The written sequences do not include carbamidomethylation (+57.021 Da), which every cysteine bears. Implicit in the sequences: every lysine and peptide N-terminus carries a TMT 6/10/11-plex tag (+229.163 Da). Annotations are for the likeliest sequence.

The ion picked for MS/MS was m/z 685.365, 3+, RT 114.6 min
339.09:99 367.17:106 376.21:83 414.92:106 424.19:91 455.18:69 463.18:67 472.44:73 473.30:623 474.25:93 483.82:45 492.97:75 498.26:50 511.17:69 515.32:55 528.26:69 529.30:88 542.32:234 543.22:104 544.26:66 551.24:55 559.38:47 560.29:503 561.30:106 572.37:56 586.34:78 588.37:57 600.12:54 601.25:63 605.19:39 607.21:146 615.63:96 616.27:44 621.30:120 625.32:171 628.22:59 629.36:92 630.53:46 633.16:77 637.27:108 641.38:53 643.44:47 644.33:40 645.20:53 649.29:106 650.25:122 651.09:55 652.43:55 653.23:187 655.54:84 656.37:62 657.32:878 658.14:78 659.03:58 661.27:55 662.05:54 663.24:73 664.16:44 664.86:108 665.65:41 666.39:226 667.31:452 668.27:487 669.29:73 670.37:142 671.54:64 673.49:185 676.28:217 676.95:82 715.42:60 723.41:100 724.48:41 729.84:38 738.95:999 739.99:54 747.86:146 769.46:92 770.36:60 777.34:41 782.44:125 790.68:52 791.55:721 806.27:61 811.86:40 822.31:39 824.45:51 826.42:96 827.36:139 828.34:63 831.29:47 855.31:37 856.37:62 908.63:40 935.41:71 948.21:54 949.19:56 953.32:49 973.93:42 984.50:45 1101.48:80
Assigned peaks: y1+ +K (376.21) | y3+ +SP (560.29) | y4+ +Y (723.41) | y5+ +T (824.45) | y10++ (670.37) | b5+ (715.42) | b9+ (1101.48) | b11++ +ET (666.39) | b12++ +Y (747.86) | b11-H2O++ (657.32) | b12-H2O++ (738.95) | y2+ or b2+ (473.30) | y3-H2O+ or b9-H2O++ (542.32) | b13-H2O++ or y13-H2O++ (782.44) | y13++ or b13++ (791.55) | y3+ isotope (561.30) | y4+ isotope (724.48)
Ranked matches:
* NENGALSSVETYSPK [99%]
Chemical formula: C83[13C]8H146N20[15N]2O31
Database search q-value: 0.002
Protein match: Kelch-like protein 36 (Klhl36, Q8R124)
Residues: 404-418
Protein's organism: Mus musculus
Measured neutral mass: 2053.073 Da
Stretches of unproven order: N1-A5, L6-V9, S13-P14

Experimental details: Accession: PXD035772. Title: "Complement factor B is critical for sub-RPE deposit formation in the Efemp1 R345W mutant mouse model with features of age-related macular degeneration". The sample derives from Mus musculus. Protease for the digest: trypsin. Instrument: Orbitrap Fusion Lumos (fragmentation by CID). MS2 resolution: low (0.5 m/z tolerance).